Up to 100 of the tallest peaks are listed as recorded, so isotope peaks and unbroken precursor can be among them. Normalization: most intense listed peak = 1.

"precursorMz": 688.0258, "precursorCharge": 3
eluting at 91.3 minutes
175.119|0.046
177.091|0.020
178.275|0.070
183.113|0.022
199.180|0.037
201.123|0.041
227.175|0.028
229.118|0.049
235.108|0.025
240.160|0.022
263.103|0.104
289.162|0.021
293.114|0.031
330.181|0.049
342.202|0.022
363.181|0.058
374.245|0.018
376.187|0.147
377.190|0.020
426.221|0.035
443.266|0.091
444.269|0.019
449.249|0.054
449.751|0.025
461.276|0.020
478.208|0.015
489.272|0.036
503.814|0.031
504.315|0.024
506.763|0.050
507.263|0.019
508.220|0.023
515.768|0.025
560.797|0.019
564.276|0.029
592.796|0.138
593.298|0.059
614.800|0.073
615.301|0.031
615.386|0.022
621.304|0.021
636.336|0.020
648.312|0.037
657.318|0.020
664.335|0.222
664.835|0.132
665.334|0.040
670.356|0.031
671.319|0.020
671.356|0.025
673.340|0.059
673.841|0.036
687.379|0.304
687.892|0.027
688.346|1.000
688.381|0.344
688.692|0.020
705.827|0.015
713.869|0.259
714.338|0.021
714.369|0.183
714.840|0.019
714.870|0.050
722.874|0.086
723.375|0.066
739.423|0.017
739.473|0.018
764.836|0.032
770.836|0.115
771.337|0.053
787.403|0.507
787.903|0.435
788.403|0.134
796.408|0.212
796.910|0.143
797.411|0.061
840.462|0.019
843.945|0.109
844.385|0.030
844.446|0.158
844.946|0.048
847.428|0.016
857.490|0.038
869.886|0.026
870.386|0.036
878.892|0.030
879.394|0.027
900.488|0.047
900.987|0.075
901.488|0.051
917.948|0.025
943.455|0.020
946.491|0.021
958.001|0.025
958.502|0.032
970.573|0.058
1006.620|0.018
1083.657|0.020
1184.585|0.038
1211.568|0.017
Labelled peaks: none made
ID: unidentified
Neutral mass: 2061.056 Da

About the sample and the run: Organism: Saccharomyces cerevisiae. Experimental condition: run type: fraction series; material: purified MCM2-7 double hexamer-Sld3/Sld7 protein complex; treatment: BS3 crosslinking; dose: 5 mM BS3; extract: tryptic peptides, size exclusion enriched crosslinked peptides; fraction: SEC fraction 8. Digest: trypsin. The instrument was Orbitrap Fusion Lumos.